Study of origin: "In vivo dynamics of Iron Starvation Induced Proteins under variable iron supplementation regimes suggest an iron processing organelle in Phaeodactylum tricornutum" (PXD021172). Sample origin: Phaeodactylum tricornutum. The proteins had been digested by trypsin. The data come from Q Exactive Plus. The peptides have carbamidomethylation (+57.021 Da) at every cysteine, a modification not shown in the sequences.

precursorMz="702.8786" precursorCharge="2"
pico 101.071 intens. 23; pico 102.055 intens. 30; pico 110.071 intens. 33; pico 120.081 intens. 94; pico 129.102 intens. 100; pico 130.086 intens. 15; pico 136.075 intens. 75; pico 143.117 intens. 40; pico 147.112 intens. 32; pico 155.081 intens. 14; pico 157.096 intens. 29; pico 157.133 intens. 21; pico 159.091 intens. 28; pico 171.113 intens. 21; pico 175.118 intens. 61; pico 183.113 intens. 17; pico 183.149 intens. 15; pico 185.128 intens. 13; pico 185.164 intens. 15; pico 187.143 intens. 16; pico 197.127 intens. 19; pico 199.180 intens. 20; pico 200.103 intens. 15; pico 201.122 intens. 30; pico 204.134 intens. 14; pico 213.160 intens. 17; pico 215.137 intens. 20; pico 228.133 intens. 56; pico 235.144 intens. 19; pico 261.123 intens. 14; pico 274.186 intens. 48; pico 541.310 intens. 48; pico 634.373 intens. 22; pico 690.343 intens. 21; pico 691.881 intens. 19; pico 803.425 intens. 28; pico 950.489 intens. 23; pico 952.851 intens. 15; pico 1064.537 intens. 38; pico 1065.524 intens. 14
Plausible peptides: {"GVAINFLTEADVR": "99%"}
PTMs: none
Elemental formula: C62H101N17O20
Mass error: +1.3 ppm
Bond coverage: 8 of 12
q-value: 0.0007
Protein: RNA helicase (PTTT1_LOCUS44432, A0A8J9X627)
Protein's organism: Phaeodactylum tricornutum
Order not shown by the fragments: G1-V2, T8-D11
Fragment ions:
- 102.055: imm(E)
- 120.081: imm(F)
- 129.102: a2
- 143.117: internal-VA-CO
- 157.096: b2
- 157.133: internal-AI-CO
- 171.113: internal-VA
- 175.118: y1
- 185.128: internal-AI
- 187.143: internal-LT-CO
- 197.127: internal-LT-H2O
- 215.137: internal-LT
- 228.133: b3
- 274.186: y2
- 690.343: y6
- 803.425: y7
- 950.489: y8
- 1064.537: y9